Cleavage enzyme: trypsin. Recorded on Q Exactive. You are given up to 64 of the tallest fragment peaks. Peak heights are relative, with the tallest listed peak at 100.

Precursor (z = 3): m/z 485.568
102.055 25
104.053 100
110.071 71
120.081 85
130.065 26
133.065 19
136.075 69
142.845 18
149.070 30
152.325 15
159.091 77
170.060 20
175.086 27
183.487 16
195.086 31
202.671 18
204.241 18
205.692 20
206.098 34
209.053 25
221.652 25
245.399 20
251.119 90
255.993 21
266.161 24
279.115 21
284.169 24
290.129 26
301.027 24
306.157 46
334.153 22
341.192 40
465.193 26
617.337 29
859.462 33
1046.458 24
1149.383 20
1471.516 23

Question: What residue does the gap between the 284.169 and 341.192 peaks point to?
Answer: The distance between the peaks is 57.023, which fits the residue mass of glycine (G), 57.021.

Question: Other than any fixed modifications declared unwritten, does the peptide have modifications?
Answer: No.

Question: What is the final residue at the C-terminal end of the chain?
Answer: K, that is, lysine.

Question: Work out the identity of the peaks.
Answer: y2 284.169; y3 341.192; y5 617.337; y7 859.462; b2 279.115; b3 465.193; y2-H2O 266.161; a2 251.119; int. GH 195.086; int. FW-CO 306.157; int. FW 334.153; Imm-E 102.055; Imm-M 104.053; Imm-H 110.071; Imm-F 120.081; Imm-Y 136.075; Imm-W 159.091

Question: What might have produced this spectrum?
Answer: MFWMLEYLGHK (confidence 99%)

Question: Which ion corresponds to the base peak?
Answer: The signal at m/z 104.053 corresponds to Imm-M, namely the immonium ion of methionine.

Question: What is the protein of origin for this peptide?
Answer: Sulfurtransferase (NITMOv2_3597, A0A0K2GGM9), residues 98 to 108.

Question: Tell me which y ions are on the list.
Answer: y2, y3, y5 and y7.